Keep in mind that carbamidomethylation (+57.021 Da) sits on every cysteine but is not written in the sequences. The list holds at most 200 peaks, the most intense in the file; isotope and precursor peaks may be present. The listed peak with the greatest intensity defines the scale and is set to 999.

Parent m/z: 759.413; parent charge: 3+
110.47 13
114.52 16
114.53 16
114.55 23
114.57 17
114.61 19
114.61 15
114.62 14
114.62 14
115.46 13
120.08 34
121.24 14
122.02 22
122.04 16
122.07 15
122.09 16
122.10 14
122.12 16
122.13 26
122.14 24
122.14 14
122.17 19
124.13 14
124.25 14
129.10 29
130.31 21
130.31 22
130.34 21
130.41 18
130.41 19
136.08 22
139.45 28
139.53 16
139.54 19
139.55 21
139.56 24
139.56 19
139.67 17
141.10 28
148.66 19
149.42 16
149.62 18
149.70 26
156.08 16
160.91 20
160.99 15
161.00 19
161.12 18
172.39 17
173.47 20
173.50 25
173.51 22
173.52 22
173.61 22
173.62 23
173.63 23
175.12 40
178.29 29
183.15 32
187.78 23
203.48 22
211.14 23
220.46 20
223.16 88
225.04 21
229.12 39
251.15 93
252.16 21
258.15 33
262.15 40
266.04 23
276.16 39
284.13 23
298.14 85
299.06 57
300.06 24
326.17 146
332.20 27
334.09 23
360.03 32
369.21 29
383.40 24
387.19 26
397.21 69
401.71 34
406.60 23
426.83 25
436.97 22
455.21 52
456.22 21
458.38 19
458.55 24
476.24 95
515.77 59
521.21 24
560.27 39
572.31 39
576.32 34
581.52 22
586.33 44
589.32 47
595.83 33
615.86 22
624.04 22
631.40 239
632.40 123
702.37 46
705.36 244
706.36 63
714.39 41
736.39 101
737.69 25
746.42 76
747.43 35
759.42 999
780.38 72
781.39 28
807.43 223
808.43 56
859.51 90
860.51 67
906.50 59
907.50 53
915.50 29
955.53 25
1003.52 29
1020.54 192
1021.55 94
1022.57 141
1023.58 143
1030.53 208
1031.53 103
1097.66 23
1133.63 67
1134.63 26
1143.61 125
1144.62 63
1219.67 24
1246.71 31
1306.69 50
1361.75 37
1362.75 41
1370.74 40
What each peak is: y2 (276.16) | y4 (476.24) | y5 (589.32) | y6 (736.39) | y7 (807.43) | y8 (906.50) | y9 (1020.54) | y10 (1133.63) | y11 (1246.71) | b2 (251.15) | b5 (576.32) | b6 (705.36) | b7²⁺ (401.71) | b8 (915.50) | b9 (1030.53) | b9²⁺ (515.77) | b10 (1143.61) | b10²⁺ (572.31) | b12 (1370.74) | y1-H2O (129.10) | y2-H2O (258.15) | y3-H2O (387.19) | y9-NH3 (1003.52) | a2 (223.16) | parent³⁺ (759.42) | int(IP-CO) (183.15) | int(IP) (211.14) | int(LD) (229.12) | int(PLD) (326.17) | int(AFI) (332.20) | int(PLDE) (455.21) | imm F (120.08) | int(PLDE) M+1 (456.22) | b6 M+1 (706.36) | y7 M+1 (808.43) | y8 M+1 (907.50) | y9 M+1 (1021.55) | b9 M+1 (1031.53) | y10 M+1 (1134.63) | b10 M+1 (1144.62)
Proposed peptide: HIPLDEPIDLLNVAFIAEEK (confident)
Chemical formula: C105H166N24O32 | Calculated monoisotopic mass: 2275.2100 Da | Matched intensity: 54% | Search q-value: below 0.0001 | Protein: Asparagine synthetase domain-containing protein 1 (ASNSD1, Q9NWL6) | Location: 342-361 | Organism: Homo sapiens | Stretches of unproven order: H1-I2, P3-D5, A17-E18, E19-K20

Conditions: Origin (species): Homo sapiens. Conditions of this sample: strain: U2OS; material: cells; genotype: overexpression of TMEM55B-GFP; extract: GFP immunoprecipitation, gel bands. Digestion protease: trypsin. The instrument was Orbitrap Fusion Lumos, and the fragmentation method was HCD.